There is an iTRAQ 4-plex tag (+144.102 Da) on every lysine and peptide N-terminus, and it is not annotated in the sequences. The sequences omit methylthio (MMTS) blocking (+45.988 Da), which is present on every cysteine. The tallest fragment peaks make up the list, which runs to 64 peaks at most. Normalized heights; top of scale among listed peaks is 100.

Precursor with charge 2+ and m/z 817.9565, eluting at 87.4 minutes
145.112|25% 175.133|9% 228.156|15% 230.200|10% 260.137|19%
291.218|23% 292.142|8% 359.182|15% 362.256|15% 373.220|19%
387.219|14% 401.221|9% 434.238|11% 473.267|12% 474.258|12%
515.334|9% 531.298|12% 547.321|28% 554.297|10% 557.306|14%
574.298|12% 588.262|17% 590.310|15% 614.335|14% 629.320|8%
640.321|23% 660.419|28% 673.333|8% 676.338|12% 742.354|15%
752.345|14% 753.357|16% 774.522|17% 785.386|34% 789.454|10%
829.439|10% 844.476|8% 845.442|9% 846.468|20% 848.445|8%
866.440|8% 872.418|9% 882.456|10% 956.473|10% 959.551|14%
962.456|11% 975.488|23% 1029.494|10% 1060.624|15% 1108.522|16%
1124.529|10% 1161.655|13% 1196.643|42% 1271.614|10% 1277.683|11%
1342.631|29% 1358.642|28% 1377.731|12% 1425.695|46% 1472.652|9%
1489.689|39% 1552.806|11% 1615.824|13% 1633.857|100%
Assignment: LESTTLADLGQAK [almost certain, 99%]
Formula: C65[13C]6H123N17[15N]2O24; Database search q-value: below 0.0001; Species: Acidithiobacillus ferrooxidans; Order not fixed by the main ion series: E2-S3, A7-D8, G10-Q11
Interpreted peaks: 230.200 -> a1, 291.218 -> y1, 362.256 -> y2, 547.321 -> y4, 557.306 -> b4-H2O, 660.419 -> y5, 789.454 -> b6, 829.439 -> y7-NH3, 846.468 -> y7, 959.551 -> y8, 1060.624 -> y9, 1161.655 -> y10, 1377.731 -> y12

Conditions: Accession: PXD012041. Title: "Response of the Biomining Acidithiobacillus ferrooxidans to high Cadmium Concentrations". Biological source: Acidithiobacillus ferrooxidans ATCC 53993. Sample conditions: strain: ATCC 53993; material: cells; itraq mix: control (114), adapted to 100 mM CdSO4 (115), 60 min shock in 75 mM CdSO4 (116). Enzyme: trypsin. The experiment used TripleTOF 5600 as its mass spectrometer.